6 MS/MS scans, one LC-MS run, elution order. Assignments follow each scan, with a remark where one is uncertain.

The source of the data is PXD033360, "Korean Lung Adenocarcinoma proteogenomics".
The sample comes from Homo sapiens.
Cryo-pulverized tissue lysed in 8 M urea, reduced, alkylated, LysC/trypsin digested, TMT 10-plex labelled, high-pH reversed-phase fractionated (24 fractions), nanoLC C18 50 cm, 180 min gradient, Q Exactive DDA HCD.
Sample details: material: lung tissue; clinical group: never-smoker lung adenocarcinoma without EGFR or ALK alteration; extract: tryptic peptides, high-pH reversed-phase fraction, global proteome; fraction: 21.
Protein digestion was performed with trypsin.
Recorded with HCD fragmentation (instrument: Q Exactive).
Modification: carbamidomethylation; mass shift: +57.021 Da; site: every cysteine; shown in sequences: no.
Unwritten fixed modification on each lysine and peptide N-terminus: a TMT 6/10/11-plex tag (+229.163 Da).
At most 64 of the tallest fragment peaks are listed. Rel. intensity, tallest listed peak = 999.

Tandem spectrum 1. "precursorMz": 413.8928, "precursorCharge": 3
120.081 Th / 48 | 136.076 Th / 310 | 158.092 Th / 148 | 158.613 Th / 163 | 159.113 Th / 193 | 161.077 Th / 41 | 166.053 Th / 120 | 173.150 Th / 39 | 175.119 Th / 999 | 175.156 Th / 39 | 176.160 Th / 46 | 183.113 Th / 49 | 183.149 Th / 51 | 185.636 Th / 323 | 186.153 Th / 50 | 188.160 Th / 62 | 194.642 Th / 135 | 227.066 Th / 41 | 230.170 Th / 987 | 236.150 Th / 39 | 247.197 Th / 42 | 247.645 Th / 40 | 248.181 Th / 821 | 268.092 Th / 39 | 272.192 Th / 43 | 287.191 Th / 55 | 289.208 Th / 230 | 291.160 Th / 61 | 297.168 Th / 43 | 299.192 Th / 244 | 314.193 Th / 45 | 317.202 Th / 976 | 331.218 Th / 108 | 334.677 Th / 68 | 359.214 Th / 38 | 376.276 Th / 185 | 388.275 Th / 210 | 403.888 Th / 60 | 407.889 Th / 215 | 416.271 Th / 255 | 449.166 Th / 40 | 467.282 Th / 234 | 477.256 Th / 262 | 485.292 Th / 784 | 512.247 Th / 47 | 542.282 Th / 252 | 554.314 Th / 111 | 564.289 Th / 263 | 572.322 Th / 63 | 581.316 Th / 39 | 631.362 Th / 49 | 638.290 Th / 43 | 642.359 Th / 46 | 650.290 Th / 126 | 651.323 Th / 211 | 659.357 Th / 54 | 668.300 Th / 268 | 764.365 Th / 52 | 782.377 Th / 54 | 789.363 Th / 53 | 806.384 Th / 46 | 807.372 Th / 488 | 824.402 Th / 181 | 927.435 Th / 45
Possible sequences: {"SVS(-18.01)SSSYRR": 0.85}
Modifications: dehydration on S3; Theoretical neutral mass: 1238.6570 Da; Taxon: Homo sapiens; Order not fixed by the main ion series: none
Peak identities: 175.119: y1+, 331.218: y2+, 247.645: y3++, 581.316: y4+, 291.160: y4++, 334.677: y5++, 824.402: y7+, 317.202: b1+, 416.271: b2+, 485.292: b3+, 572.322: b4+, 659.357: b5+, 158.092: y1-NH3+, 314.193: y2-NH3+, 477.256: y3-NH3+, 564.289: y4-NH3+, 651.323: y5-NH3+, 806.384: y7-H2O+, 807.372: y7-NH3+, 467.282: b3-H2O+, 554.314: b4-H2O+, 289.208: a1+, 388.275: a2+, 631.362: a5+, 407.889: prec-H2O+++, 136.076: imm(Y), 230.170: intact tag

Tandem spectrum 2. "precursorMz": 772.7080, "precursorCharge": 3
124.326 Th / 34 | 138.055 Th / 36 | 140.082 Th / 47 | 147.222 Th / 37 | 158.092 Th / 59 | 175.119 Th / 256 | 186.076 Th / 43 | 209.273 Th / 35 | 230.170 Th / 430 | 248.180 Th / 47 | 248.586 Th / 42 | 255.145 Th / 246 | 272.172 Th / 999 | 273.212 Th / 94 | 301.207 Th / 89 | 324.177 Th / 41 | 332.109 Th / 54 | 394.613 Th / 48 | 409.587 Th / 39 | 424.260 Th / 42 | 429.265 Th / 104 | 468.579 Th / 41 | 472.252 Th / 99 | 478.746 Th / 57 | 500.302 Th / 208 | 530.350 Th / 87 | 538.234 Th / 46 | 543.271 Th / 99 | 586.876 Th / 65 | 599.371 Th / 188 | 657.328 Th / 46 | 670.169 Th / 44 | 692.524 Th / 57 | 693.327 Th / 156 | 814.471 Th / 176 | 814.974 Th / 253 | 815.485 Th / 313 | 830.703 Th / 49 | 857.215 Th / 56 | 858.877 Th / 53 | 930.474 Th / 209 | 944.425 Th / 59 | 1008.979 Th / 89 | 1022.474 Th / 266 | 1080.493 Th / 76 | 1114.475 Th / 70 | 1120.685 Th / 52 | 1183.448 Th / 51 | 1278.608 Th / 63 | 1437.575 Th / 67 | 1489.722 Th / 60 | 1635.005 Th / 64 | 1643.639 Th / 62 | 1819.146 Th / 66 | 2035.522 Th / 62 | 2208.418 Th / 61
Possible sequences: {"AQAVSEDAGGN(+0.98)EGRAAEAEPR with an M+1 precursor": 0.90}
Modifications: deamidation on N11; Theoretical neutral mass: 2314.0988 Da; Taxon: Homo sapiens; Order not fixed by the main ion series: S5-D7, A8-N11, G13-E17, A18-E19
Peak identities: 175.119: y1+, 272.172: y2+, 472.252: y4+, 478.746: y9++, 543.271: y10++, 693.327: y14++, 858.877: y17++, 301.207: b1+, 429.265: b2+, 500.302: b3+, 599.371: b4+, 930.474: b7+, 1022.474: b19++, 158.092: y1-NH3+, 255.145: y2-NH3+, 273.212: a1+, 332.109: int(SED), 230.170: intact tag

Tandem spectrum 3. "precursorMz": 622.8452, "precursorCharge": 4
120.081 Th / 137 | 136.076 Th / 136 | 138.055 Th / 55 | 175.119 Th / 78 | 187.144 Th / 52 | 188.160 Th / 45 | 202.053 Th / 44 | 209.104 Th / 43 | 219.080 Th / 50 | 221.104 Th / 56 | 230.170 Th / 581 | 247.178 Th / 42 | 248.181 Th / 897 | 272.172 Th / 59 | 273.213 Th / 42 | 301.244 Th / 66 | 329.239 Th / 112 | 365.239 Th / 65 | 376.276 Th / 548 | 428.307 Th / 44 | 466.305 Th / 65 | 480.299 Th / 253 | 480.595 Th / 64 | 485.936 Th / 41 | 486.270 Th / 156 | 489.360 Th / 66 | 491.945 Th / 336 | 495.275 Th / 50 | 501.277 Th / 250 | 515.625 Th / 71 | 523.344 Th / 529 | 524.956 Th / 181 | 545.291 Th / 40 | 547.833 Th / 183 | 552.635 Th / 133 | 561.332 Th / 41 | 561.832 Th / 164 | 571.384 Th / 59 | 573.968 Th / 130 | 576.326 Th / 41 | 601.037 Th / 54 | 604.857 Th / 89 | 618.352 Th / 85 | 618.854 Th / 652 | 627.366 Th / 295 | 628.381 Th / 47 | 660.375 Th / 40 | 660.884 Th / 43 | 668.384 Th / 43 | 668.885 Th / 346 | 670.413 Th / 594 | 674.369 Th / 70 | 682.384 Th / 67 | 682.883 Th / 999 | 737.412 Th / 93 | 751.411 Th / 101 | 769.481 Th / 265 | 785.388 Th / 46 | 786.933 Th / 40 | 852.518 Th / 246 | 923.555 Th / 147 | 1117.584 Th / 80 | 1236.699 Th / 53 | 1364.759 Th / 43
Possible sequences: {"MVASKM(+15.99)ELHALSTGREPR with an M+1 precursor": 0.30, "M(+15.99)VASKMELHALSTGREPR with an M+1 precursor": 0.30}
Positional isomers that this scan does not fully resolve.
Peak identities (first sequence): 175.119: y1+, 272.172: y2+, 1236.699: y11+, 618.854: y11++, 618.352: b4+, 561.832: b6++, 1364.759: b8+, 682.883: b8++, 751.411: b9++, 501.277: b9+++, 786.933: b10++, 524.956: b10+++, 785.388: y7-NH3+, 674.369: b8-NH3++, 230.170: intact tag

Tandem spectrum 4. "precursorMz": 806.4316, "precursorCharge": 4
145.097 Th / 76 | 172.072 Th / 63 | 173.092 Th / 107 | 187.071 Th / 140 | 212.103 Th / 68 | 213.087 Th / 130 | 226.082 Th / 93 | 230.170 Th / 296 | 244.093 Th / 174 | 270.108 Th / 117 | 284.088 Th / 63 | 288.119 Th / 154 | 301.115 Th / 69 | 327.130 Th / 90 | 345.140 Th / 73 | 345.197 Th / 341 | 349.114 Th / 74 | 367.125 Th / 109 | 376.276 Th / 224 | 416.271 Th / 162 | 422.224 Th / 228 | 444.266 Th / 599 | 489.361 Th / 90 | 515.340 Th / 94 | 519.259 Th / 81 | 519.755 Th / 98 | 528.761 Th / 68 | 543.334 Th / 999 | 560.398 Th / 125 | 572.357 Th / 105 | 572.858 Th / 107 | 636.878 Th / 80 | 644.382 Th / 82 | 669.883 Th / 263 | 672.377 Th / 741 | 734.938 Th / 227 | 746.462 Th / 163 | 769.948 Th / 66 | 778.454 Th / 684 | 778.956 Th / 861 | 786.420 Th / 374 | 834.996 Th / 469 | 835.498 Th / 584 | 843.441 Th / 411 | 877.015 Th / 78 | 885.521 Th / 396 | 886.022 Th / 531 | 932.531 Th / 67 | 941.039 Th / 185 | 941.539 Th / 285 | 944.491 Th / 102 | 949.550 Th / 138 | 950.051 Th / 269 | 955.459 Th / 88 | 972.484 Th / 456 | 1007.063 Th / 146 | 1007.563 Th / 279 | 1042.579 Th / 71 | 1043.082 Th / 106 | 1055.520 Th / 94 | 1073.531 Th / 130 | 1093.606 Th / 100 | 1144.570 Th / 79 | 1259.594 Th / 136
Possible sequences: {"DVVENGETADQTLSLM(+15.99)EQLRGEALK with an M+2 precursor": 0.90}
Modifications: oxidation on M16; Theoretical neutral mass: 3219.6699 Da; Taxon: Homo sapiens; Order not fixed by the main ion series: Q11-M16, Q18-R20, G21-E22
Peak identities: 376.276: y1+, 489.361: y2+, 560.398: y3+, 746.462: y5+, 572.357: y8++, 636.878: y9++, 345.197: b1+, 444.266: b2+, 543.334: b3+, 672.377: b4+, 786.420: b5+, 843.441: b6+, 972.484: b7+, 1073.531: b8+, 1144.570: b9+, 1259.594: b10+, 955.459: b7-NH3+, 1055.520: b8-H2O+, 416.271: a2+, 515.340: a3+, 644.382: a4+, 944.491: a7+, 145.097: int(TA-CO), 172.072: int(NG), 173.092: int(TA), 187.071: int(GE), 226.082: int(EN-H2O), 244.093: int(EN), 270.108: int(GET-H2O), 288.119: int(GET), 301.115: int(ENG), 327.130: int(DQT-H2O), 345.140: int(DQT), 230.170: intact tag, 572.858: y8++ iso1

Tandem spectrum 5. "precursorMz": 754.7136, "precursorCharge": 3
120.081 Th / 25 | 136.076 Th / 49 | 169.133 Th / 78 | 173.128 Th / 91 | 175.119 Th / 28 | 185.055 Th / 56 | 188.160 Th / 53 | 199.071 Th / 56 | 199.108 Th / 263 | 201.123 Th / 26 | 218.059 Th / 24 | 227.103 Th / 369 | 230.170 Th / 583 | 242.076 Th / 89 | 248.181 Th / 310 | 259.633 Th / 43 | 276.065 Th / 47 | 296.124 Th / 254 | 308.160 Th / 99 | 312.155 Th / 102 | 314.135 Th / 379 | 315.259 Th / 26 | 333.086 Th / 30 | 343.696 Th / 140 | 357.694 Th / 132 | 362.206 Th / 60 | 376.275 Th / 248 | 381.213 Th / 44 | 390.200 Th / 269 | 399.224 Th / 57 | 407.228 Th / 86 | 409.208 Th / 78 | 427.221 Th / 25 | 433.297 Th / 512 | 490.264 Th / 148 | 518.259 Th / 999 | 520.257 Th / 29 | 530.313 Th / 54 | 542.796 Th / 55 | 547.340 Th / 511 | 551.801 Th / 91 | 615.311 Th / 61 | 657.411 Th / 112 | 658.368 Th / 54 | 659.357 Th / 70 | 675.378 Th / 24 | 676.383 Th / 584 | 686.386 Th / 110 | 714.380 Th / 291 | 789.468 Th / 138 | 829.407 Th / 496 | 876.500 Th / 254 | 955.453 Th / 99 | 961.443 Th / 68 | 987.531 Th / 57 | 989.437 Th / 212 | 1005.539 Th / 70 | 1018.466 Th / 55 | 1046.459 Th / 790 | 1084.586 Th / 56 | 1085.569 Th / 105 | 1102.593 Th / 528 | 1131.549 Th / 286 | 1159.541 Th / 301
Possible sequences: {"CQPVDCGIPESIENGK with an M+1 precursor": 0.99}
Modifications: only the fixed ones; Theoretical neutral mass: 2260.1233 Da; Taxon: Homo sapiens; Order not fixed by the main ion series: none
Peak identities: 376.275: y1+, 433.297: y2+, 547.340: y3+, 676.383: y4+, 789.468: y5+, 876.500: y6+, 1005.539: y7+, 1102.593: y8+, 551.801: y8++, 390.200: b1+, 518.259: b2+, 615.311: b3+, 714.380: b4+, 829.407: b5+, 989.437: b6+, 1046.459: b7+, 1159.541: b8+, 530.313: y3-NH3+, 658.368: y4-H2O+, 659.357: y4-NH3+, 987.531: y7-H2O+, 1084.586: y8-H2O+, 1085.569: y8-NH3+, 542.796: y8-H2O++, 362.206: a1+, 490.264: a2+, 686.386: a4+, 961.443: a6+, 1018.466: a7+, 1131.549: a8+, 173.128: int(SI-CO), 199.108: int(PE-CO), 201.123: int(SI), 218.059: int(CG), 227.103: int(PE), 276.065: int(DC), 296.124: int(PES-H2O), 312.155: int(PVD), 314.135: int(PES), 333.086: int(DCG), 427.221: int(IPES), 230.170: intact tag

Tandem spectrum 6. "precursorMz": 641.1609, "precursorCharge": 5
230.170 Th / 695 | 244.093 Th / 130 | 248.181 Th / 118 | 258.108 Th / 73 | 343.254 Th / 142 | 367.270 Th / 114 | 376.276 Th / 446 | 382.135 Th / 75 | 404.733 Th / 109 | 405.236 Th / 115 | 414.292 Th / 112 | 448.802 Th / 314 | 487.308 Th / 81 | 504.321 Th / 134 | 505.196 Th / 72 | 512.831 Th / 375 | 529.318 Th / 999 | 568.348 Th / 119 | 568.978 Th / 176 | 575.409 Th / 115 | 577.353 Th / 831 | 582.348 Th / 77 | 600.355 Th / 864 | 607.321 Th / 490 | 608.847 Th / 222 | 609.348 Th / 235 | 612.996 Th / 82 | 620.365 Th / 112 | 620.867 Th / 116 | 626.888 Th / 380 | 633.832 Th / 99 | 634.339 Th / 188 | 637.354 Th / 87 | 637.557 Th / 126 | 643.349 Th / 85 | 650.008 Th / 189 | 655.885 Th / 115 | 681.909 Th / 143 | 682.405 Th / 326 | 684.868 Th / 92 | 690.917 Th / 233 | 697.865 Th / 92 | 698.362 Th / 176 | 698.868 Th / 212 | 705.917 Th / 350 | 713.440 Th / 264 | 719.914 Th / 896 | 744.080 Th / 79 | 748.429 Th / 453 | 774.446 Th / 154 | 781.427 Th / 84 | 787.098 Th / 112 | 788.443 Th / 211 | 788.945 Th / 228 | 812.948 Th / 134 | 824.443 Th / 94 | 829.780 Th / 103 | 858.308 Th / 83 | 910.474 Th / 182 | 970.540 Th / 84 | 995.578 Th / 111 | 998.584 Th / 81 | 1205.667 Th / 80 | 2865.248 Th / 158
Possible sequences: {"LADALQELRAQHEDQVEQYKK with an M+2 precursor": 0.99}
Modifications: only the fixed ones; Theoretical neutral mass: 3198.7606 Da; Taxon: Homo sapiens; Order not fixed by the main ion series: L8-R9
Peak identities: 376.276: y1+, 367.270: y2++, 448.802: y3++, 512.831: y4++, 577.353: y5++, 626.888: y6++, 690.917: y7++, 748.429: y8++, 812.948: y9++, 744.080: y14+++, 787.098: y15+++, 829.780: y16+++, 343.254: b1+, 414.292: b2+, 529.318: b3+, 600.355: b4+, 713.440: b5+, 970.540: b7+, 620.365: b9++, 655.885: b10++, 719.914: b11++, 788.443: b12++, 568.978: b13+++, 910.474: b14++, 607.321: b14+++, 650.008: b15+++, 504.321: y4-NH3++, 568.348: y5-H2O++, 681.909: y7-H2O++, 682.405: y7-NH3++, 582.348: b4-H2O+, 637.354: prec-NH3^5, 244.093: int(DQ), 258.108: int(QE), 382.135: int(HED), 230.170: intact tag, 620.867: b9++ iso1, 637.557: prec-NH3^5 iso1, 788.945: b12++ iso1